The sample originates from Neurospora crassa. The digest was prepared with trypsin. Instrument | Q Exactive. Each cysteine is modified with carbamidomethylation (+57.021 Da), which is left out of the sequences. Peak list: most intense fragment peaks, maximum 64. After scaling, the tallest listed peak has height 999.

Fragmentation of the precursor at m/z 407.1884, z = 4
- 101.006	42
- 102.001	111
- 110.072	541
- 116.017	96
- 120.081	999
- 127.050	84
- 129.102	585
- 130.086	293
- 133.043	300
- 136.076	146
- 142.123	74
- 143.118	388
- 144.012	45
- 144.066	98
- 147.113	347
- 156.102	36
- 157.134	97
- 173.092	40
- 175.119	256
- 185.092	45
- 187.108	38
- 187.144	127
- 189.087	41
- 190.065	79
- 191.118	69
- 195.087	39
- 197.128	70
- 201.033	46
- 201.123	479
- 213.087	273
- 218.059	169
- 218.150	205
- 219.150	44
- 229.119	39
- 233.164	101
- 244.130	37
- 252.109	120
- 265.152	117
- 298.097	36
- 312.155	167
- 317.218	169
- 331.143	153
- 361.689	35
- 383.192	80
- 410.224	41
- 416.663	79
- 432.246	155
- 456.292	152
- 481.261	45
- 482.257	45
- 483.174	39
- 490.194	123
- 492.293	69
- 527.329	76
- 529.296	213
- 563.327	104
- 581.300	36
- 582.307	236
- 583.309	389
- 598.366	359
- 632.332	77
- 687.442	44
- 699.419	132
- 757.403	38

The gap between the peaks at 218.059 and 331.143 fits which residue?
The spacing of 113.084 matches leucine or isoleucine (L/I), whose residue mass is 113.084.

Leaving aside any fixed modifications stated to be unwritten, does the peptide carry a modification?
No, there is none to report.

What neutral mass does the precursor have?
In daltons, 1624.724, from (m/z − 1.00728) × 4.

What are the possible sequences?
CGIFACHNHPDVAK (confident, 99%)

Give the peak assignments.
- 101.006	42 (?)
- 102.001	111 (?)
- 110.072	541 (immonium H)
- 116.017	96 (?)
- 120.081	999 (immonium F)
- 127.050	84 (?)
- 129.102	585 (y1-H2O)
- 130.086	293 (y1-NH3)
- 133.043	300 (a1)
- 136.076	146 (?)
- 142.123	74 (?)
- 143.118	388 (?)
- 144.012	45 (?)
- 144.066	98 (?)
- 147.113	347 (y1)
- 156.102	36 (?)
- 157.134	97 (?)
- 173.092	40 (?)
- 175.119	256 (?)
- 185.092	45 (PD-CO internal)
- 187.108	38 (?)
- 187.144	127 (?)
- 189.087	41 (?)
- 190.065	79 (a2)
- 191.118	69 (?)
- 195.087	39 (?)
- 197.128	70 (?)
- 201.033	46 (?)
- 201.123	479 (y2-NH3)
- 213.087	273 (PD internal)
- 218.059	169 (b2)
- 218.150	205 (y2)
- 219.150	44 (?)
- 229.119	39 (?)
- 233.164	101 (?)
- 244.130	37 (?)
- 252.109	120 (HN internal)
- 265.152	117 (y5++)
- 298.097	36 (CH internal)
- 312.155	167 (PDV internal)
- 317.218	169 (y3)
- 331.143	153 (b3)
- 361.689	35 (?)
- 383.192	80 (PDVA internal)
- 410.224	41 (?)
- 416.663	79 (?)
- 432.246	155 (y4)
- 456.292	152 (?)
- 481.261	45 (?)
- 482.257	45 (?)
- 483.174	39 (ACHN internal)
- 490.194	123 (?)
- 492.293	69 (?)
- 527.329	76 (?)
- 529.296	213 (y5)
- 563.327	104 (?)
- 581.300	36 (?)
- 582.307	236 (?)
- 583.309	389 (?)
- 598.366	359 (?)
- 632.332	77 (?)
- 687.442	44 (?)
- 699.419	132 (?)
- 757.403	38 (?)

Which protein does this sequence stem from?
asparagine synthase (glutamine-hydrolyzing) (NCU04303, Q1K728), residues 2 to 15.